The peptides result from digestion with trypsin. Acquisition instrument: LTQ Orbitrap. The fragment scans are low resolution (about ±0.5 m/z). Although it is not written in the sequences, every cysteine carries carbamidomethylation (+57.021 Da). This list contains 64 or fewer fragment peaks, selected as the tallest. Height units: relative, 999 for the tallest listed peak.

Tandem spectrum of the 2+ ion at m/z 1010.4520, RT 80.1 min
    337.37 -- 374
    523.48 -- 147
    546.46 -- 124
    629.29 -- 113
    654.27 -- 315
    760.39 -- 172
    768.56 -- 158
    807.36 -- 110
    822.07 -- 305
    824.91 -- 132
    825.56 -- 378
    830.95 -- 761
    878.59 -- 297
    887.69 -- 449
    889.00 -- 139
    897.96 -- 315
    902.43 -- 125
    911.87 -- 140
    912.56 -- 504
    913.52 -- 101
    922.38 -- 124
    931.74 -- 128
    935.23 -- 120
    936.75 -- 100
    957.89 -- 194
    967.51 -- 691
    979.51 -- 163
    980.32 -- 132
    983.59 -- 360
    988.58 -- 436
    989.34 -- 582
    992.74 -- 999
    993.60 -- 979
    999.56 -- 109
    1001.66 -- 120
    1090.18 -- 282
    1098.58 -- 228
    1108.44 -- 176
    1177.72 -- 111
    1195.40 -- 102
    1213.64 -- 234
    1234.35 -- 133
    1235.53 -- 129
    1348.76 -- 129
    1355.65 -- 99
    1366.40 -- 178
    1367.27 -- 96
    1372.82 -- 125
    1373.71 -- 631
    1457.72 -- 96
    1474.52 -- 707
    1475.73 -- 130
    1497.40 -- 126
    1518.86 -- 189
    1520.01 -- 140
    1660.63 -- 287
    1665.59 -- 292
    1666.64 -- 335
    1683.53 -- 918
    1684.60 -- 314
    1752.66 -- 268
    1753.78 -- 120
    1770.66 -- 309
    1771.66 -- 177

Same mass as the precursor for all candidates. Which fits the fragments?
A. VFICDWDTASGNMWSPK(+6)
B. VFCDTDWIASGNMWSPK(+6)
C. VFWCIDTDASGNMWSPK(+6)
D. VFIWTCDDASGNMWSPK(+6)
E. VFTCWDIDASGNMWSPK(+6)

Answer: D (VFIWTCDDASGNMWSPK(+6)). Matches among the b and y ions: 17 for A, 15 for B, 16 for C, 23 for D and 16 for E.

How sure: 99%
Fragment matches: 337.37: y3; 523.48: y4; 654.27: y5; 768.56: y6; 825.56: y7; 912.56: y8; 983.59: y9; 1098.58: y10; 1213.64: y11; 1373.71: y12; 1474.52: y13; 1660.63: y14; 830.95: y14²⁺; 887.69: y15²⁺; 546.46: b4; 807.36: b6; 922.38: b7; 1108.44: b9; 1195.40: b10; 1366.40: b12; 1497.40: b13; 1683.53: b14; 1770.66: b15; 1355.65: y12-H2O; 878.59: y15-H2O²⁺; 629.29: b5-H2O; 1665.59: b14-H2O; 1752.66: b15-H2O; 1001.66: precursor-H2O²⁺; 913.52: y8 M+1; 1367.27: b12 M+1; 1684.60: b14 M+1; 1771.66: b15 M+1